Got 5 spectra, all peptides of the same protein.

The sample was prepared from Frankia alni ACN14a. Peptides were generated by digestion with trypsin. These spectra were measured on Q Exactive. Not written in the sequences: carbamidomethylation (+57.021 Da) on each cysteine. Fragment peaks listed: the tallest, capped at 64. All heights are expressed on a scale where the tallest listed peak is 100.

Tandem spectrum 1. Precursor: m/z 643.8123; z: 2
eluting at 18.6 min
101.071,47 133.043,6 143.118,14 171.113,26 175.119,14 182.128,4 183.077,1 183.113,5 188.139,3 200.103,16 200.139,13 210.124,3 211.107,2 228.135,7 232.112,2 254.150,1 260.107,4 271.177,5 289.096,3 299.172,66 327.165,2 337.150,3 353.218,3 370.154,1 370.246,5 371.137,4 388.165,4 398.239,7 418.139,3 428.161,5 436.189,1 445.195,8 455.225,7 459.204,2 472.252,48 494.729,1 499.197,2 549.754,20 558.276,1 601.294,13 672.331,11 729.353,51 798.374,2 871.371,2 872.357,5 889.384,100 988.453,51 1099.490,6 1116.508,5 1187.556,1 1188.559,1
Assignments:
175.119 → y1 +R
472.252 → y4 +PAE
601.294 → y5 +E
672.331 → y6 +A
729.353 → y7 +G
889.384 → y8 +C
445.195 → y8++
988.453 → y9 +V
494.729 → y9++
1116.508 → y10 +Q
1187.556 → y11 +A
171.113 → b2 +VA
299.172 → b3 +Q
398.239 → b4 +V
558.276 → b5 +C
455.225 → y4-NH3
871.371 → y8-H2O
872.357 → y8-NH3
436.189 → y8-H2O++
1099.490 → y10-NH3
549.754 → y10-H2O++
143.118 → a2
271.177 → a3
370.246 → a4
200.103 → internal AQ
200.139 → internal QV-CO
228.135 → internal QV
232.112 → internal VC-CO
260.107 → internal VC
289.096 → internal CGA
388.165 → internal QVC
418.139 → internal CGAE
459.204 → internal AQVC
101.071 → imm. Q
133.043 → imm. C(cam)
1188.559 → y11 iso1
Match: VAQVCGAEPAER
How sure: 0.99

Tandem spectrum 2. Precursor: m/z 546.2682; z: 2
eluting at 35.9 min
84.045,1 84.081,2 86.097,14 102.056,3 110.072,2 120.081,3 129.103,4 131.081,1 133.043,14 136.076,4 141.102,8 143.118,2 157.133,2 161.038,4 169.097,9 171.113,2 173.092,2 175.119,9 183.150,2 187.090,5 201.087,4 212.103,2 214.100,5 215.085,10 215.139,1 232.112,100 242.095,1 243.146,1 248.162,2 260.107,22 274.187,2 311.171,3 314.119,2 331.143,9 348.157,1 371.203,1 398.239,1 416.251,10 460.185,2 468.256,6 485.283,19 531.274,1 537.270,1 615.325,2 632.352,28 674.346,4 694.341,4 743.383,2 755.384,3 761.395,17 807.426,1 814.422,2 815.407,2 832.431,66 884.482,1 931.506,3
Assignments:
175.119 → y1 +R
274.187 → y2 +V
485.283 → y4 +PN
243.146 → y4++
632.352 → y5 +F
761.395 → y6 +E
832.431 → y7 +A
931.506 → y8 +V
260.107 → b2 +CV
331.143 → b3 +A
460.185 → b4 +E
371.203 → y3-NH3
468.256 → y4-NH3
615.325 → y5-NH3
743.383 → y6-H2O
814.422 → y7-H2O
815.407 → y7-NH3
242.095 → b2-H2O
133.043 → a1
232.112 → a2
143.118 → internal VA-CO
171.113 → internal VA
173.092 → internal AE-CO
201.087 → internal AE
212.103 → internal PN
311.171 → internal PNV
348.157 → internal AEF
84.045 → imm. E-H2O
102.056 → imm. E
120.081 → imm. F
Match: CVAEFPNVR
How sure: 0.99

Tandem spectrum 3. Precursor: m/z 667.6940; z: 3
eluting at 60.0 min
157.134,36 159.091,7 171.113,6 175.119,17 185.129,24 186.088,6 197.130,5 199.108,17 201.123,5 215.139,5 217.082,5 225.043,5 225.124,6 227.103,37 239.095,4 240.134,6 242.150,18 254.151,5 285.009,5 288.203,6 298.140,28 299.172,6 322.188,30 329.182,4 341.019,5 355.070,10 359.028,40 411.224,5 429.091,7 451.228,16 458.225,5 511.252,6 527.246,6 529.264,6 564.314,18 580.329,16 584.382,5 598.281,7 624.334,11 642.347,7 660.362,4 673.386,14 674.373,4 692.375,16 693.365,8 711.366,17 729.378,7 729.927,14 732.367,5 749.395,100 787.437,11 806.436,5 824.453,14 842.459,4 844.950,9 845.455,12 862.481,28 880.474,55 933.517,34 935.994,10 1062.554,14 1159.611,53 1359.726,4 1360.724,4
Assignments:
175.119 → y1 +R
322.188 → y2 +F
451.228 → y3 +E
564.314 → y4 +L
692.375 → y5 +Q
749.395 → y6 +G
862.481 → y7 +L
933.517 → y8 +A
1062.554 → y9 +E
1159.611 → y10 +P
1359.726 → y12 +SL
185.129 → b2 +AL
529.264 → b6
642.347 → b7 +L
729.378 → b8 +S
842.459 → b9 +L
732.367 → y6-NH3
845.455 → y7-NH3
511.252 → b6-H2O
624.334 → b7-H2O
711.366 → b8-H2O
824.453 → b9-H2O
157.134 → a2
171.113 → internal GL
186.088 → internal GQ
197.130 → internal LT-H2O
199.108 → internal PE-CO
201.123 → internal LS
215.139 → internal LT
217.082 → internal TD
227.103 → internal PE
242.150 → internal QL
298.140 → internal PEA
299.172 → internal LGQ
329.182 → internal AGLS
411.224 → internal LPEA
1360.724 → y12 iso1
Match: ALTDAGLSLPEALGQLEFR
How sure: 0.99

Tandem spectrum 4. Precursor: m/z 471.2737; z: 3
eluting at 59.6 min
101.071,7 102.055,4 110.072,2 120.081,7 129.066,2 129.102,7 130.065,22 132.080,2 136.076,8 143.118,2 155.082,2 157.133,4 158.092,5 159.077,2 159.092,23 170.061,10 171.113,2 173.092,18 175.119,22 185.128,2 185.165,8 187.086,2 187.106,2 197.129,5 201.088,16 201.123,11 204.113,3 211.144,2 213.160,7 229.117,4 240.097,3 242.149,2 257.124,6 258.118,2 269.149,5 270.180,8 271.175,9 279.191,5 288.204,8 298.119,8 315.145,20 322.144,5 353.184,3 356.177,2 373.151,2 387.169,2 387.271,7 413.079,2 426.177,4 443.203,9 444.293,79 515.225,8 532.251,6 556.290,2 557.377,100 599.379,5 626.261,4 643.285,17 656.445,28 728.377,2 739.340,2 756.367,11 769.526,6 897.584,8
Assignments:
175.119 → y1 +R
288.204 → y2 +L
387.271 → y3 +V
444.293 → y4 +G
557.377 → y5 +L
279.191 → y5++
656.445 → y6 +V
769.526 → y7 +L
897.584 → y8 +Q
201.088 → b2 +AE
387.169 → b3 +W
515.225 → b4 +Q
643.285 → b5 +Q
756.367 → b6 +L
158.092 → y1-NH3
271.175 → y2-NH3
626.261 → b5-NH3
739.340 → b6-NH3
173.092 → a2
728.377 → a6
143.118 → internal LG-CO
171.113 → internal LG
185.165 → internal LV-CO
213.160 → internal LV
242.149 → internal QL
257.124 → internal QQ
270.180 → internal VLG
315.145 → internal WQ
443.203 → internal WQQ
556.290 → internal WQQL
101.071 → imm. Q
102.055 → imm. E
159.092 → imm. W
Match: AEWQQLVLGVLR
How sure: 0.99

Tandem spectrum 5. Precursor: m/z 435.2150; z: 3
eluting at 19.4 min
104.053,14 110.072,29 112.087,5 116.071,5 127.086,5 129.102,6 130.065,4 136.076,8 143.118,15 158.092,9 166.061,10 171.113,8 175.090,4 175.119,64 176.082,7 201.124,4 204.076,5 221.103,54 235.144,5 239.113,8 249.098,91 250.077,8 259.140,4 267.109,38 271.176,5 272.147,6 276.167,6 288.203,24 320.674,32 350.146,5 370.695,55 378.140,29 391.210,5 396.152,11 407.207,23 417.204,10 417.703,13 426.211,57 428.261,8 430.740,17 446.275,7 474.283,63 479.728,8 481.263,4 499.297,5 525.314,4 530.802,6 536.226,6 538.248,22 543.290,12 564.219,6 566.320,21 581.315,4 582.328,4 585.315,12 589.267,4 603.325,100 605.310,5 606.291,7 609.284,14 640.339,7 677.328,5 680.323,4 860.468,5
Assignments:
175.119 → y1 +R
276.167 → y2 +T
407.207 → y3 +M
538.248 → y4 +M
609.284 → y5 +A
680.323 → y6 +A
158.092 → y1-NH3
259.140 → y2-NH3
249.098 → b2-NH3
104.053 → imm. M
110.072 → imm. H
112.087 → imm. R-NH3
Match: QHAVTSAAMMTR
How sure: 0.99

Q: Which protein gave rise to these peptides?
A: methylmalonyl-CoA mutase (mutA, Q0RFZ7).

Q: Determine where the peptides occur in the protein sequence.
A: AEWQQLVLGVLR (20-31), CVAEFPNVR (216-224), ALTDAGLSLPEALGQLEFR (257-275), VAQVCGAEPAER (299-310), QHAVTSAAMMTR (314-325).

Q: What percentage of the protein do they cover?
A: Of the 635 residues in the protein, the peptides cover 64, or 10%.